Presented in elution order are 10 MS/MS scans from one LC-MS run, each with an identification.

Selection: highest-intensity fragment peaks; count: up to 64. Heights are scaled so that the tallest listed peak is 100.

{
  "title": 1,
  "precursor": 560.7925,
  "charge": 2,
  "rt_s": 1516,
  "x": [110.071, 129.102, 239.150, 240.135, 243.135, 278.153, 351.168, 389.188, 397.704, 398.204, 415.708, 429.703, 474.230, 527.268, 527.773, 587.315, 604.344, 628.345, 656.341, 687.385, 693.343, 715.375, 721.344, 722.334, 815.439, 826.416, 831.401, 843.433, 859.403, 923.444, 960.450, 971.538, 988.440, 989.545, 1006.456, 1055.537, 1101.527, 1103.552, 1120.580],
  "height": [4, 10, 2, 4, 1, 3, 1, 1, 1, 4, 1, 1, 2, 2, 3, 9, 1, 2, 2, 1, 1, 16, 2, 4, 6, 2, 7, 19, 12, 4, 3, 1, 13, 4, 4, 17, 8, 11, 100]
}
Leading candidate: RETSLQQKM [very strong]
PTMs: none
Monoisotopic mass: 1119.5706 Da
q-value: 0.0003
Fragment ions:
- y2, 278.153
- y3-NH3, 389.188
- b4, 474.230
- b5, 587.315
- b6, 715.375
- a7, 815.439
- b7, 843.433
- precursor, 1120.580

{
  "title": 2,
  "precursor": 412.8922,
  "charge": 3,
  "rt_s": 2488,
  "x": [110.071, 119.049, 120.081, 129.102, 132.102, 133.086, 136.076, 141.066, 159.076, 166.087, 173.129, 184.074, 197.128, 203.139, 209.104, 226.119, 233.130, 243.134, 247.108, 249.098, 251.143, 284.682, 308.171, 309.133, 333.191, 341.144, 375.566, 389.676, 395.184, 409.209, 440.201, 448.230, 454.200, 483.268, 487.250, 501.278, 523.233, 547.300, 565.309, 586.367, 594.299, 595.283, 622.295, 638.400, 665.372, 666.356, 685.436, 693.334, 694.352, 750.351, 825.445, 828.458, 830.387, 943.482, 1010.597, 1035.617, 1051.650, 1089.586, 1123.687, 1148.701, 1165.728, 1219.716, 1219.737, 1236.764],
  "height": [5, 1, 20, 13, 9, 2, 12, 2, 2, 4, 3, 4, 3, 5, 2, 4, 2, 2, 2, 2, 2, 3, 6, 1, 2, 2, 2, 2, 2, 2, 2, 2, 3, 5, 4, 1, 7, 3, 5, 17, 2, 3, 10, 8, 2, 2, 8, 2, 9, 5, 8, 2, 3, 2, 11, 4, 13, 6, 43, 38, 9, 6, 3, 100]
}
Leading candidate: REKSIVDDKF [strong]
PTMs: none
Monoisotopic mass: 1235.6510 Da
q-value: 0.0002
Fragment ions:
- imm. F, 120.081
- y1, 166.087
- b4++, 251.143
- y3, 409.209
- b4-H2O, 483.268
- b4, 501.278
- b7, 828.458
- b8, 943.482

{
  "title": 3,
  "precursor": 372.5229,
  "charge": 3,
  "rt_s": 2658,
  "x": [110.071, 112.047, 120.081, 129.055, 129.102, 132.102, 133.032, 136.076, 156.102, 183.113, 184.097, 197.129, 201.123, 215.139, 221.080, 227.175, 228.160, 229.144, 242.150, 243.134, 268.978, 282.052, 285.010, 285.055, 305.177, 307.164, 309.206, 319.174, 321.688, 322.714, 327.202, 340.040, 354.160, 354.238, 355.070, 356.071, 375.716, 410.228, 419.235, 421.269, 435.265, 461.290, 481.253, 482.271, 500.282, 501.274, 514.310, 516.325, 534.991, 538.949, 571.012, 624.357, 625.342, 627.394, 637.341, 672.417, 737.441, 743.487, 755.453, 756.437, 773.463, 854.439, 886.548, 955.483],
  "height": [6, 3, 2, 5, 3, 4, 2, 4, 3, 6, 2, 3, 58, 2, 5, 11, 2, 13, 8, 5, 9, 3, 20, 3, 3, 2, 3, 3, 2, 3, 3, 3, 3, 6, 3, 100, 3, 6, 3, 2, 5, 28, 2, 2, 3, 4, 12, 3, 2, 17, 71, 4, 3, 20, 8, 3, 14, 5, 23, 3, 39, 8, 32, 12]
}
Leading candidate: RELTHLSEM [strong]
PTMs: none
Monoisotopic mass: 1114.5441 Da
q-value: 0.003
Fragment ions:
- imm. H, 110.071
- b5++, 319.174
- b6++, 375.716
- b7-H2O++, 410.228
- b7++, 419.235
- b4-H2O, 482.271
- b4, 500.282
- b5, 637.341

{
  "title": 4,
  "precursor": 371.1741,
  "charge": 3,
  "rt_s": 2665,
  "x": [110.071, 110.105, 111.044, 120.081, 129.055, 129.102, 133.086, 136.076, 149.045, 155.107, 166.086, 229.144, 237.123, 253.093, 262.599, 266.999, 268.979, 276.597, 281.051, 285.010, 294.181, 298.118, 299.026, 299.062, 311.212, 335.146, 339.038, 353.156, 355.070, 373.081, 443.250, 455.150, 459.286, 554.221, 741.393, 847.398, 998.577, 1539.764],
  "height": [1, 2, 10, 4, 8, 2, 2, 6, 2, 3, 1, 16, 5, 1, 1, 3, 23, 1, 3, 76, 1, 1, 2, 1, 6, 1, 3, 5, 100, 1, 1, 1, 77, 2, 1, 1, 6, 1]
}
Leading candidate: TYSDDHVKF [strong]
PTMs: none
Monoisotopic mass: 1110.4982 Da
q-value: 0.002
Fragment ions:
- imm. H, 110.071
- imm. F, 120.081
- imm. Y, 136.076
- y1, 166.086
- a2, 237.123
- y2, 294.181
- y7, 847.398

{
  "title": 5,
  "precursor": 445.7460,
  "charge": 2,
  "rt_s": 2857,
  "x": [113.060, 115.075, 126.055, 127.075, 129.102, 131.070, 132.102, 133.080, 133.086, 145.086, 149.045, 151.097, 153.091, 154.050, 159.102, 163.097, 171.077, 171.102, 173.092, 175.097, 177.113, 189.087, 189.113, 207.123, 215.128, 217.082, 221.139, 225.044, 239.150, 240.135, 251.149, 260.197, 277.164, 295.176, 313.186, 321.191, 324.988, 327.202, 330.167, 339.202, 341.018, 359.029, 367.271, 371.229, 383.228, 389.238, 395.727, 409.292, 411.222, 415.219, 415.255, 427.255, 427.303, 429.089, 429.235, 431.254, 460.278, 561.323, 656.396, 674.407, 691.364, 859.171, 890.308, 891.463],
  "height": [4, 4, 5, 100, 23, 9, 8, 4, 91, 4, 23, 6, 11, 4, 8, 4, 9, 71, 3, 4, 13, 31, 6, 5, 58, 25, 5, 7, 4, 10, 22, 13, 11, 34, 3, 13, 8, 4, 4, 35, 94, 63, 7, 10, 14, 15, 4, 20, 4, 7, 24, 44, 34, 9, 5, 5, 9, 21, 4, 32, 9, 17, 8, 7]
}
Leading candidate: SELTAEKL [strong]
PTMs: none
Monoisotopic mass: 889.4757 Da
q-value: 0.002
Fragment ions:
- y1, 132.102
- a2, 189.087
- b2, 217.082
- y2, 260.197
- b3, 330.167
- y3-H2O, 371.229
- y3, 389.238
- y4, 460.278
- y5, 561.323
- y6-H2O, 656.396
- y6, 674.407

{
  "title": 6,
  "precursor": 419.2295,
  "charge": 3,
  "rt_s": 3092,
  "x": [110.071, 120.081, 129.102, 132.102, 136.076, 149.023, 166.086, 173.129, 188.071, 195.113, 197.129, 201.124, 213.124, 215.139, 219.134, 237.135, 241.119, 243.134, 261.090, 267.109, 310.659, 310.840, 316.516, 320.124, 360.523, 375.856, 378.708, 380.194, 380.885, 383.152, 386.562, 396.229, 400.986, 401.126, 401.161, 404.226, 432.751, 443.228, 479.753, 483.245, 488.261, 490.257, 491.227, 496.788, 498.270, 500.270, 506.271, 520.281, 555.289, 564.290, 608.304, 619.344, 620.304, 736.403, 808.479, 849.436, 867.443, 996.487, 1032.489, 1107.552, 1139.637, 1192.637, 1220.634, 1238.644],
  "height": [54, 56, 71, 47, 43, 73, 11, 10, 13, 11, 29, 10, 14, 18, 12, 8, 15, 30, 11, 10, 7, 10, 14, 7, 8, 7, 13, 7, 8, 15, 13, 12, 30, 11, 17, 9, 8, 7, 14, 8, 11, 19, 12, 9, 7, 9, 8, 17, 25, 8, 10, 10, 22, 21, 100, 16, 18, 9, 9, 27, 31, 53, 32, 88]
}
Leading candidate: KELEHVKMEL [very strong]
PTMs: none
Monoisotopic mass: 1254.6642 Da
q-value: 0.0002
Fragment ions:
- imm. H, 110.071
- y1, 132.102
- b2-NH3, 241.119
- y2-H2O, 243.134
- b5-NH3++, 310.659
- y6++, 378.708
- int LEH, 380.194
- b7++, 432.751
- y7++, 443.228
- b4-NH3, 483.245
- b8++, 498.270
- b4, 500.270
- y4, 520.281
- y9-H2O++, 555.289
- y9++, 564.290
- y5, 619.344
- b5-NH3, 620.304
- b6, 736.403
- y7-H2O, 867.443
- b9-NH3, 1107.552

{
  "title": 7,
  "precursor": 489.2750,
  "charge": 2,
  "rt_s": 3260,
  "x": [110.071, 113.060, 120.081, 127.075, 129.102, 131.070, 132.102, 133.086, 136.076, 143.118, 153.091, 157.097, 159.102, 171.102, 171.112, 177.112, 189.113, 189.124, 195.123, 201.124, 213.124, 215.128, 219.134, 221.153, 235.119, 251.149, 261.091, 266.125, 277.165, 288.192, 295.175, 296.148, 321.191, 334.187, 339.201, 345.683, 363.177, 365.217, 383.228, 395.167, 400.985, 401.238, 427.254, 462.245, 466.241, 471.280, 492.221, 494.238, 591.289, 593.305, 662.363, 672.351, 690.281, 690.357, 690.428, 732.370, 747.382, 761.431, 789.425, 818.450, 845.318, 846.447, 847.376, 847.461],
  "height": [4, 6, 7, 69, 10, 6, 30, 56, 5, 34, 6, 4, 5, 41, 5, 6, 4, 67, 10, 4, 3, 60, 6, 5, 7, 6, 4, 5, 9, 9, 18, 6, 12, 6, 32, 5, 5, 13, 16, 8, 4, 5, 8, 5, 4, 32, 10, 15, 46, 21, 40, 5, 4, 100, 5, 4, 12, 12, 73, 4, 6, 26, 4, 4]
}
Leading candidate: VPHQEVVGL [very strong]
PTMs: none
Monoisotopic mass: 976.5342 Da
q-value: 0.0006
Fragment ions:
- imm. H, 110.071
- y1, 132.102
- y2-H2O, 171.112
- y2, 189.124
- y3, 288.192
- b5++, 296.148
- b3, 334.187
- b6++, 345.683
- int PHQ, 363.177
- int HQE, 395.167
- b4, 462.245
- int PHQE, 492.221
- int HQEV, 494.238
- b5, 591.289
- a6, 662.363
- b6-H2O, 672.351
- b6, 690.357
- a7, 761.431
- b7, 789.425
- a8, 818.450
- b8, 846.447

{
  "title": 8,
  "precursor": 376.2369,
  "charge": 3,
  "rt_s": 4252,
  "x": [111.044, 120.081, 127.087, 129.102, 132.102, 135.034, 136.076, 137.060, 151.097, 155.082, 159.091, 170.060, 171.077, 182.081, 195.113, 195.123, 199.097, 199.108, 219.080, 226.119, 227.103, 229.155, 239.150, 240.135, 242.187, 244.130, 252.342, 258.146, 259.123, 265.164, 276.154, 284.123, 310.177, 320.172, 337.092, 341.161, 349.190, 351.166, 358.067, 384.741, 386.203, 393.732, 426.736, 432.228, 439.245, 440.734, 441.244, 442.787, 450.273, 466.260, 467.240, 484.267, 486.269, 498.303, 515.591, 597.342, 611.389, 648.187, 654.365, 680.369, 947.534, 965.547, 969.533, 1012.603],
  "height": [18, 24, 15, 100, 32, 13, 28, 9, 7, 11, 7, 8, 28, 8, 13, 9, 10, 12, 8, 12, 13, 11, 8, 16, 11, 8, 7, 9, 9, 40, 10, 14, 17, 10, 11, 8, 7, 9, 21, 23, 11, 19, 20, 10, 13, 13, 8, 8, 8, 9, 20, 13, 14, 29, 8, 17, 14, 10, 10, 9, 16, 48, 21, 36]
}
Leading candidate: KEQLLRVQL [strong]
PTMs: none
Monoisotopic mass: 1125.6870 Da
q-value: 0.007
Fragment ions:
- y1, 132.102
- b2-H2O, 240.135
- b2, 258.146
- b6++, 384.741
- b3, 386.203
- b8++, 498.303
- y5-NH3, 611.389

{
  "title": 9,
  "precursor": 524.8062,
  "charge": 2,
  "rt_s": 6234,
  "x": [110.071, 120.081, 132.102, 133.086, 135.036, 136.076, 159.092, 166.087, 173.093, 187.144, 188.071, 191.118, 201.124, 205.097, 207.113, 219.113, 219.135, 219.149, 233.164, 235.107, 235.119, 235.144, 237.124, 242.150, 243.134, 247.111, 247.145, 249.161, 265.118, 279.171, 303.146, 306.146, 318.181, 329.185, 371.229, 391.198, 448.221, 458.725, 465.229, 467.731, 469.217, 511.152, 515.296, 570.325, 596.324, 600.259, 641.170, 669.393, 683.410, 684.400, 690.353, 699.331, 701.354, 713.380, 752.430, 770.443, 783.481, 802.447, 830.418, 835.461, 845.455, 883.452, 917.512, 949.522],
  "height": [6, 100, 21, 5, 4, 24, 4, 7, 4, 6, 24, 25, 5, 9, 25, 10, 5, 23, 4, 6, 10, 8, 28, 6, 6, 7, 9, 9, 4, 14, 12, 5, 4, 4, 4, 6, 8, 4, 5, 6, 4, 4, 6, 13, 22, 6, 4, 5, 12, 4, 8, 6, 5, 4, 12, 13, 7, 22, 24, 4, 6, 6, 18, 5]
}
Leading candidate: KEAQLISFL [very strong]
PTMs: none
Monoisotopic mass: 1047.5964 Da
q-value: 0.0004
Fragment ions:
- imm. F, 120.081
- y1, 132.102
- y2, 279.171
- b3, 329.185
- b5, 570.325
- b6, 683.410
- b7-H2O, 752.430
- b7, 770.443
- b8, 917.512

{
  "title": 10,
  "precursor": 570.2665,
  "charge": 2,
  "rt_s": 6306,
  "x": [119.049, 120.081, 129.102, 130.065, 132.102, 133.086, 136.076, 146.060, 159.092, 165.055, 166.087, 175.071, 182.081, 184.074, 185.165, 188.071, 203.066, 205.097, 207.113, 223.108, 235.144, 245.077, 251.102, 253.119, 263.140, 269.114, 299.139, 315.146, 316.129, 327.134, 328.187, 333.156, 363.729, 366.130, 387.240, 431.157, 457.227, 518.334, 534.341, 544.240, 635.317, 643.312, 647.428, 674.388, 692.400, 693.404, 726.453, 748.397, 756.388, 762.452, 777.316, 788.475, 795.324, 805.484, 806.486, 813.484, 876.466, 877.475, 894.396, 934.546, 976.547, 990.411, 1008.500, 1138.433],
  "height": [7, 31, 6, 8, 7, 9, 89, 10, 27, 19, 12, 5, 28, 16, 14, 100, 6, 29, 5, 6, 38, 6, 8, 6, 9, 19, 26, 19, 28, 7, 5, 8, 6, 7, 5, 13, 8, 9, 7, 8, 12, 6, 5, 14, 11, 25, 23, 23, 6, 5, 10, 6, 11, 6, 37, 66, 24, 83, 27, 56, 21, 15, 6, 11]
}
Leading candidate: LVDEWLDSY [very strong]
PTMs: none
Monoisotopic mass: 1138.5183 Da
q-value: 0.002
Fragment ions:
- imm. Y, 136.076
- imm. W, 159.092
- y1, 182.081
- a2, 185.165
- y2-H2O, 251.102
- y2, 269.114
- b3, 328.187
- y3-H2O, 366.130
- b4, 457.227
- b5, 643.312
- b6, 756.388

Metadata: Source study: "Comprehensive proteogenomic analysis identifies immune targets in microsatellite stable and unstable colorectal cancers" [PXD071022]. In terms of species, the sample is from Homo sapiens. Experimental condition: material: primary tumor tissue (large intestine); clinical group: colorectal adenocarcinoma; extract: HLA class I peptides (W6/32 immunoprecipitation). These peptides were analyzed without prior protease digestion. Mass spectrometer: Orbitrap Ascend.